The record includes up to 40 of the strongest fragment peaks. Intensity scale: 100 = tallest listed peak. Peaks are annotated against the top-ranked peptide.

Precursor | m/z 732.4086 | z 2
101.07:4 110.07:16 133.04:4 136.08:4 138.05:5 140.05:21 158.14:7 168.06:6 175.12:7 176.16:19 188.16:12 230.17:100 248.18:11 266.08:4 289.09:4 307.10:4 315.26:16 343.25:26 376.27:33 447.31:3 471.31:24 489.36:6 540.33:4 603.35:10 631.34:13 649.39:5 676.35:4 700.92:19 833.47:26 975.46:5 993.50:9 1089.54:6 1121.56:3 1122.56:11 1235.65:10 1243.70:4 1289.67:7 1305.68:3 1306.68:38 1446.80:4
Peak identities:
ion	m/z
y1 +K(tmt)	376.27
y2 +I	489.36
y3 +C(cam)	649.39
y5 +PS	833.47
y6 +C(cam)	993.50
y7 +Q	1121.56
b1 +(tmt)-L	343.25
b2 +Q	471.31
b3 +C(cam)	631.34
b6 +PSC(cam)	975.46
a1	315.26
a3	603.35
Imm-Q	101.07
Imm-C(cam)	133.04
cleaved tag	230.17
Best hit: (tmt)-LQC(cam)PSC(cam)IK(tmt) (prob. 99%)
PTMs: a TMT 6/10/11-plex tag on the N-terminus, carbamidomethylation on C3, carbamidomethylation on C6 and a TMT 6/10/11-plex tag on K8 | Formula: C57[13C]8H112N14[15N]2O17S2 | Theoretical neutral mass: 1462.8042 Da | Error: -1.1 ppm | Explained intensity: 55% | Bonds covered: 6 of 7 | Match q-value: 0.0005 | Source protein: Methionine aminopeptidase (NEMVEDRAFT_v1g245141, A7SGK6) | Protein positions: 21-28 | Protein's organism: Nematostella vectensis | Observed mass: 1462.803 Da | Residues the ladder does not order: P4-S5

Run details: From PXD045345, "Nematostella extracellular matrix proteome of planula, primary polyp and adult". The sample was taken from Nematostella vectensis. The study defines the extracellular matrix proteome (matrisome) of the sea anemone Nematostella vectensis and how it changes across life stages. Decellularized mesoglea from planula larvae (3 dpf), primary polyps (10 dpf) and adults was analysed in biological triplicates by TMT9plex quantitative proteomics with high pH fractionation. Conditions of this sample: material: decellularized mesoglea (extracellular matrix). Cleavage enzyme: trypsin. Analysis was carried out on Q Exactive.